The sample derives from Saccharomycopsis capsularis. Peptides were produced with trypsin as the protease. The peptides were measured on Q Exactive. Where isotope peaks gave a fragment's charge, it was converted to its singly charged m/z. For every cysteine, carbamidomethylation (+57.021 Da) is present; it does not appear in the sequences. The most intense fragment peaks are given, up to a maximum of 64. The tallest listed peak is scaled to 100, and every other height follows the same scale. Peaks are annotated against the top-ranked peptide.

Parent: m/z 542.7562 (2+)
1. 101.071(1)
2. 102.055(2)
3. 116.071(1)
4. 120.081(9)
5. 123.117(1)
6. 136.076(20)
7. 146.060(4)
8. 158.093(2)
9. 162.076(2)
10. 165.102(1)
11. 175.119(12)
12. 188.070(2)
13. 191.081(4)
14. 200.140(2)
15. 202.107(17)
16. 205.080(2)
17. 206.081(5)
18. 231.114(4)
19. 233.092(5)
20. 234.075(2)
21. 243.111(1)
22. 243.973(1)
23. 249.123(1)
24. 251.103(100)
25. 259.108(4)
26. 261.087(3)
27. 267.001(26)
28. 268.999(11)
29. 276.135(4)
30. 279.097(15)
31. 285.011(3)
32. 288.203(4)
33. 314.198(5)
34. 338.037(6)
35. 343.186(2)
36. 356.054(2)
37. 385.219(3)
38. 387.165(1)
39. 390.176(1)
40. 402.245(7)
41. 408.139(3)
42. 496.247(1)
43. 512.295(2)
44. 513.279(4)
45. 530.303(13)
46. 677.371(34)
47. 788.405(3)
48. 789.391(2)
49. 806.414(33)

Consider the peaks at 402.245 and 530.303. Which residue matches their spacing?
gap=128.058; residue=glutamine (Q); residue mass=128.059

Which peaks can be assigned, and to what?
175.119: y1, 288.203: y2, 402.245: y3, 530.303: y4, 677.371: y5, 806.414: y6, 279.097: b2, 408.139: b3, 158.093: y1-NH3, 385.219: y3-NH3, 512.295: y4-H2O, 513.279: y4-NH3, 788.405: y6-H2O, 789.391: y6-NH3, 261.087: b2-H2O, 251.103: a2, 276.135: int FQ, 390.176: int FQN, 101.071: immonium Q, 102.055: immonium E, 120.081: immonium F, 136.076: immonium Y

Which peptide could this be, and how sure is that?
DYEFQNIR
Confidence: 99%
Also possible: none

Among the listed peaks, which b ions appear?
b2 and b3.